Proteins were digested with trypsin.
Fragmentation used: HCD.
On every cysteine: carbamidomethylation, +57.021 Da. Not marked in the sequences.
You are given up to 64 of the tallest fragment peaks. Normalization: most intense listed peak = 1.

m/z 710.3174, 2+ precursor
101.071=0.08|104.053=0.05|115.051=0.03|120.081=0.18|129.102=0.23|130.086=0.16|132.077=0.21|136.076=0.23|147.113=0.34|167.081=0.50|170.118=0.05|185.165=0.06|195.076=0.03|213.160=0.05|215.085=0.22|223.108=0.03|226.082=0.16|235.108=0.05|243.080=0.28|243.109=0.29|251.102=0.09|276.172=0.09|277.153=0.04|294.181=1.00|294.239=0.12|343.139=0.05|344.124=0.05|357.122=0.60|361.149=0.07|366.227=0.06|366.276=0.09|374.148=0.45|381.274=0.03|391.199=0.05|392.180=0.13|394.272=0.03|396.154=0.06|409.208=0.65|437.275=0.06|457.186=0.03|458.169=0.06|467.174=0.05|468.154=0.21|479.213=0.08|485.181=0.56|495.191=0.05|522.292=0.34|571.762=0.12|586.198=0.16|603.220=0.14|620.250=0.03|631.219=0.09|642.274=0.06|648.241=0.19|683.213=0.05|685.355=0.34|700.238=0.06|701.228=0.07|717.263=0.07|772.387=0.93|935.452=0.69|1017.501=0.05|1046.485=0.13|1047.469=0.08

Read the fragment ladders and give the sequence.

A precursor at m/z 710.3174 with charge 2+ means a neutral mass of 1418.620 Da.

Reading the y ions from the C-terminus, with water plus a proton (19.018) as the start:
y1 147.113: +128.095 = K
y2 294.181: +147.068 = F
y3 409.208: +115.027 = D
y4 522.292: +113.084 = L/I
y5 685.355: +163.063 = Y
y6 772.387: +87.032 = S
y7 935.452: +163.065 = Y
MH+ exceeds the last y ion by 484.18, corresponding to a gap (residues unknown)

In the b series, reading runs from the N-terminus and begins at a proton (1.007):
b ion 243.080: +242.073 = a gap (residues unknown)
b ion 357.122: +114.042 = N
b ion 485.181: +128.059 = Q
b ion 648.241: +163.060 = Y

So far the sequence reads {242.073}NQYSYLDFK, with masses in place of the unread parts. Leu and Ile weigh the same, so both are written L.

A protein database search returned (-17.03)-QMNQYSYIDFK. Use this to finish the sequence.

(-17.03)-QM accounts for the 242.073 gap (calc. 242.073).
Whole peptide: calculated 1418.618 Da, measured 1418.620.

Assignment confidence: 0.99
Peak labels: {"147.11": "y1", "294.18": "y2", "409.21": "y3", "522.29": "y4", "685.36": "y5", "772.39": "y6", "935.45": "y7", "243.08": "b2", "357.12": "b3", "485.18": "b4", "648.24": "b5", "129.10": "y1-H2O", "130.09": "y1-NH3", "276.17": "y2-H2O", "277.15": "y2-NH3", "391.20": "y3-H2O", "392.18": "y3-NH3", "1046.49": "y8-NH3", "467.17": "b4-H2O", "468.15": "b4-NH3", "631.22": "b5-NH3", "717.26": "b6-H2O", "215.09": "a2", "457.19": "a4", "620.25": "a5", "223.11": "internal YS-CO", "243.11": "internal NQ", "251.10": "internal YS", "374.15": "internal MNQ", "479.21": "internal SYID", "101.07": "immonium Q", "104.05": "immonium M", "120.08": "immonium F", "136.08": "immonium Y"}